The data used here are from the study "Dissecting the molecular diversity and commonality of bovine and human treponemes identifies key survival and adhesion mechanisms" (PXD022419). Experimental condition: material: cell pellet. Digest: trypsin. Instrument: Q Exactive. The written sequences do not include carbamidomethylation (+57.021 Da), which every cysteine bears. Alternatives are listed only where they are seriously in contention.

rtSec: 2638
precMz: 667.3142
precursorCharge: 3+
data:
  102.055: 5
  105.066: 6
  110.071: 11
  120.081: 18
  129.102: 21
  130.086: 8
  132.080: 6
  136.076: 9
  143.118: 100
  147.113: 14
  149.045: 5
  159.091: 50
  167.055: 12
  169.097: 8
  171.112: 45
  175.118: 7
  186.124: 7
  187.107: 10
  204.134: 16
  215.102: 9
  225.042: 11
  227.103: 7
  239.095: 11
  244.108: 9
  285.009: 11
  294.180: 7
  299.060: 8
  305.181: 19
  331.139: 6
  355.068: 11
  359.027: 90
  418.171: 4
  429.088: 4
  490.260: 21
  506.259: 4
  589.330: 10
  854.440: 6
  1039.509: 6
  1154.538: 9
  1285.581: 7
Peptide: AVVDSGWMDANHQVGQTGK (almost certain)
Formula: C84H130N26O29S; Calculated mass: 1998.9218 Da; Explained intensity: 61%; Bonds covered: 10 of 18; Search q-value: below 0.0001; Protein: Electron transfer flavoprotein subunit alpha (HMPREF9195_00090, A0AA87NNY1); Position in protein: 280-298; Residues whose order the peaks leave open: A1-V2, V3-W7, A10-N11, H12-Q13, G15-Q16
Annotation: 143.118 a2 | 159.091 Imm-W | 171.112 b2 | 490.260 y5 | 129.102 y1-H2O | 305.181 y3 | 204.134 y2 | 147.113 y1 | 110.071 Imm-H | 589.330 y6 | 187.107 y2-NH3 | 1154.538 y11 | 215.102 int. VD | 244.108 int. GW | 130.086 y1-NH3 | 1285.581 y12 | 186.124 y2-H2O | 1039.509 y10 | 854.440 y8 | 331.139 int. SGW